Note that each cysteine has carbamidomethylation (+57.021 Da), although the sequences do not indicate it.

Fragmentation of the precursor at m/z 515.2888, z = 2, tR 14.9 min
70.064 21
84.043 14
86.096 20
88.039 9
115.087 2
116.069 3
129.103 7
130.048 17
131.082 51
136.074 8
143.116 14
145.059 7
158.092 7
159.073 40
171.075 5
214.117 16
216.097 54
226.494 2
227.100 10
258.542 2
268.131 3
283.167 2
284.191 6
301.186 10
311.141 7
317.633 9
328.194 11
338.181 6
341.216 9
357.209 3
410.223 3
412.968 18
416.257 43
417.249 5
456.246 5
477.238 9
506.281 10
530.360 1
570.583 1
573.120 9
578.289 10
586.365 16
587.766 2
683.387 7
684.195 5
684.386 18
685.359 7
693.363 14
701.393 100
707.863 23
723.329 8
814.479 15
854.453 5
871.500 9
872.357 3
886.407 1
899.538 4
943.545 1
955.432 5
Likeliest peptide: SAGLN(deam)GLVAAR
Match confidence: high
Modified residues: deamidation on N5; Monoisotopic mass: 1028.5615 Da; From protein: DUF3308 domain-containing protein (SapgrDRAFT_1618, J0XWC2); Residues: 48-58
Matched peaks:
  701.393 y7+
  216.097 b3+
  131.082 a2+
  416.257 y4+
  86.096 imm. L/I
  586.365 y6+
  814.479 y8+
  506.281 parent-H2O++
  341.216 int GLVA
  871.500 y9+
  158.092 y1-NH3+

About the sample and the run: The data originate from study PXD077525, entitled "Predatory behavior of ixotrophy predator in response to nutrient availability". Sample origin: Saprospira sp. CCB-QB6. The study examines how the marine filamentous predatory bacterium Saprospira sp. CCB-QB6, which preys on Vibrio parahaemolyticus, adapts its secreted proteins to nutrient availability. Secretomes from axenic cultures grown under low-nutrient conditions (where predation occurs) and high-nutrient conditions (where it does not) were compared by shotgun proteomics, with three replicates each. The sample: strain: CCB-QB6; material: culture supernatant (secreted proteins); medium: low-nutrient; time: 9 h. Cleaved with trypsin. The fragmentation method was CID, and the measurements were made on 6550 iFunnel Q-TOF LC/MS.